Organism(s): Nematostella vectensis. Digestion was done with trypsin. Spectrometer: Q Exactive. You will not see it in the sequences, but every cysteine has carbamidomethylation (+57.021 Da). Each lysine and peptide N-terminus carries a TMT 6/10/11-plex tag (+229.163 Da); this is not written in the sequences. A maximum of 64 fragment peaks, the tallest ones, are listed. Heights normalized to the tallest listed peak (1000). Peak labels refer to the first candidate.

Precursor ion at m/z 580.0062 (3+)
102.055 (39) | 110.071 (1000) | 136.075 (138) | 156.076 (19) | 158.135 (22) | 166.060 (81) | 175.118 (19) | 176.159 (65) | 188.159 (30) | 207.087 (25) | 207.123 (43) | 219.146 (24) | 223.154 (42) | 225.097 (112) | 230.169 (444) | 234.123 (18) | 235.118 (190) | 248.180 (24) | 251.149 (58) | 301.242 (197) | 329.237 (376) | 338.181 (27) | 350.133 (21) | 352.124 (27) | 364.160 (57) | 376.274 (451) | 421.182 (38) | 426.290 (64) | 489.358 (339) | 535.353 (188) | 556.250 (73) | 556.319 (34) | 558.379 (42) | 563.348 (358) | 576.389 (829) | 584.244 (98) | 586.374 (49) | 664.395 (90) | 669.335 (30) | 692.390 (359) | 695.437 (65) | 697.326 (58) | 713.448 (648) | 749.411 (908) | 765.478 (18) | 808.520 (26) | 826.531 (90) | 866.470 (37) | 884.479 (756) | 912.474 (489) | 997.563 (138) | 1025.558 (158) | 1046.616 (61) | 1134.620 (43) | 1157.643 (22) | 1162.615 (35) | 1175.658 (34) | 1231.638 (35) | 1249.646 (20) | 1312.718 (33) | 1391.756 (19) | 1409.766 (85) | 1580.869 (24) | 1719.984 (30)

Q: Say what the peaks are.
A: immonium E at 102.055, immonium H at 110.071, immonium Y at 136.075, internal-HS-H2O at 207.087, internal-PH-CO at 207.123, internal-IH-CO at 223.154, internal-HS at 225.097, whole tag at 230.169, internal-PH at 235.118, internal-IH at 251.149, a1 at 301.242, b1 at 329.237, internal-IHS at 338.181, internal-EGY at 350.133, internal-PHE at 364.160, y1 at 376.274, internal-PHEG at 421.182, b2 at 426.290, y2 at 489.358, a3 at 535.353, y3-H2O at 558.379, b3 at 563.348, y3 at 576.389, internal-PHEGY at 584.244, a4 at 664.395, b4 at 692.390, y4-H2O at 695.437, internal-PHEGYI at 697.326, y4 at 713.448, b5 at 749.411, y5-H2O at 808.520, y5 at 826.531, a6 at 884.479, b6 at 912.474, a7 at 997.563, b7 at 1025.558, y7 at 1046.616, a8 at 1134.620, y8-H2O at 1157.643, b8 at 1162.615, y8 at 1175.658, b9-H2O at 1231.638, b9 at 1249.646, y9 at 1312.718, y10-H2O at 1391.756, y10 at 1409.766

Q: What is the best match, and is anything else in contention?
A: {"VPHEGYIHSIK": "99%"}